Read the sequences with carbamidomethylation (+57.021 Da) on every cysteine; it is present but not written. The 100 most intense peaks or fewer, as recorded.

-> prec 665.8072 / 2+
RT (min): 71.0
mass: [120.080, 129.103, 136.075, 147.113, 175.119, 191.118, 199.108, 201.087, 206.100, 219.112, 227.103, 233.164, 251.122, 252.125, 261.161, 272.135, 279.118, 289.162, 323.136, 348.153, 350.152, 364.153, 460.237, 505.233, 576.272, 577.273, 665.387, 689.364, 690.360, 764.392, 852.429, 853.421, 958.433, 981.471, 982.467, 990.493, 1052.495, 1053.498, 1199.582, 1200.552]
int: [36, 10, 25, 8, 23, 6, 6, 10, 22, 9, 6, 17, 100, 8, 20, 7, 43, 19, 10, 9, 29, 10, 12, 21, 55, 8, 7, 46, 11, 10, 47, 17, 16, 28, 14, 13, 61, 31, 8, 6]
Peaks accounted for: F immonium (120.080), Y immonium (136.075), y1 (175.119), int FA-CO (191.118), int AE (201.087), int FA (219.112), a2 (251.122), a2 iso1 (252.125), y2-NH3 (272.135), b2 (279.118), y2 (289.162), b3 (350.152), int AEY (364.153), y4 (505.233), y5 (576.272), y5 iso1 (577.273), y6 (689.364), y7 (852.429), y8 (981.471), y8 iso1 (982.467), y9 (1052.495), y9 iso1 (1053.498), y10 (1199.582)
Interpretation: MFAEYLASENR - very high, 99%
Chemical formula: C58H87N15O19S
Precursor mass error: -1.9 ppm
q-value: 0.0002
Precursor neutral mass: 1329.600 Da

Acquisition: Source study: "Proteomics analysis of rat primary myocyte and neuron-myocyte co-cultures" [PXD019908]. Taxon: Rattus norvegicus. Cell lysates run briefly into SDS-PAGE, in-gel reduction, alkylation and trypsin digestion; nanoLC on 50 cm C18 column with 2 h gradient, Q Exactive label-free DDA. Sample conditions: material: neonatal cardiomyocyte and sympathetic neuron co-culture cells; treatment: co-culture with sympathetic stellate neurons. Digested with trypsin. Note that the instrument was Q Exactive.